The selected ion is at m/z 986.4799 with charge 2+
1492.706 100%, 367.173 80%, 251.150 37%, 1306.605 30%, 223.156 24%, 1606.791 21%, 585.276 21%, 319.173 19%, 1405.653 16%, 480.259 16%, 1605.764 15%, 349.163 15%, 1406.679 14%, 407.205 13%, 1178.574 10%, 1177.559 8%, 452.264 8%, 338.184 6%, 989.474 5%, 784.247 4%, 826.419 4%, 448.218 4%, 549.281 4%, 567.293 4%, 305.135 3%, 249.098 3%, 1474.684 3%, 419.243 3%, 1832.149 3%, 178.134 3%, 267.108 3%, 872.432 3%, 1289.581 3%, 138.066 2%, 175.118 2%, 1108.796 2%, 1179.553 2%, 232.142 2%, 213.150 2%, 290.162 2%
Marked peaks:
mz,ion
175.118,y1
232.142,y2
319.173,y3
448.218,y4
585.276,y5
826.419,y7
989.474,y8
1177.559,y10
1306.605,y11
1405.653,y12
1492.706,y13
1605.764,y14
367.173,b3
480.259,b4
567.293,b5
1289.581,y11-NH3
1474.684,y13-H2O
349.163,b3-H2O
549.281,b5-H2O
452.264,a4
223.156,int. HL-CO
249.098,int. HE-H2O
251.150,int. HL
267.108,int. HE
338.184,int. HLS
First choice: TQHLSVETSYLQHESGR, very high, 99%
Mods: none | Precursor mass error: +0.3 ppm | Protein match: Mitochondrial chaperone BCS1 (Bcs1l, Q9CZP5) | Residues: 74-90 | Precursor neutral mass: 1970.945 Da | Stretches of unproven order: T1-H3, T8-S9, L11-Q12

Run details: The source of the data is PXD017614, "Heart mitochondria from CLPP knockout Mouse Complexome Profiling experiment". Biological source: Mus musculus. Experimental condition: material: heart mitochondria; extract: digitonin, BN-PAGE gel slices. The protease used was trypsin. MS used: Q Exactive. Fragment peaks have been charge-reduced to 1+ wherever their charge could be determined.